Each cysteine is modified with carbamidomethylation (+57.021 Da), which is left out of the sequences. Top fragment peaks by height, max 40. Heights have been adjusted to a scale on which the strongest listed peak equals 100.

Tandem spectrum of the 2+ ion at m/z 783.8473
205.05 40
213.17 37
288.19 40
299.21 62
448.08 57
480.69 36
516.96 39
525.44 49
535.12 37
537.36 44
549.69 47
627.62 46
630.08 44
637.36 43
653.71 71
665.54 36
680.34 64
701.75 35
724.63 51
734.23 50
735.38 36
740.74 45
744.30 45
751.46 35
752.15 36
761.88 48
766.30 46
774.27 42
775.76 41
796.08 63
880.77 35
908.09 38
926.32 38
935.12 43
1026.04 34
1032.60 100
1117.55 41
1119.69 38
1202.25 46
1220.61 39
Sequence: GM(ox)ENSPLANADFER
Assignment confidence: 0.90
PTMs: oxidation on M2 | Elemental formula: C64H99N19O25S | Calculated mass: 1565.6780 Da | Error: +1.3 ppm | Share of listed intensity explained: 21% | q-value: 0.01
Matched peaks:
205.05,b2
448.08,b4
516.96,y9(2+)
535.12,b5
637.36,y5
751.46,y6
1032.60,y9
1119.69,y10

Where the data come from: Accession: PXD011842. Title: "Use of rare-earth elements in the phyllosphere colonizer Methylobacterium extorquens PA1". Organism(s): Methylorubrum extorquens PA1. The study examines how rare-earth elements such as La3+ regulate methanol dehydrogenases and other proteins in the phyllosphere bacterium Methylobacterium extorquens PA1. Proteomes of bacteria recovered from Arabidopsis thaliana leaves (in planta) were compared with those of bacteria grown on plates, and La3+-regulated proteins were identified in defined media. Sample details: strain: PA1; material: bacterial cells; setting: in planta (Arabidopsis thaliana phyllosphere). Digestion enzyme: trypsin. How were the spectra acquired? On Orbitrap Fusion, using HCD. Fragments were measured at unit resolution, so match them within 0.5 m/z.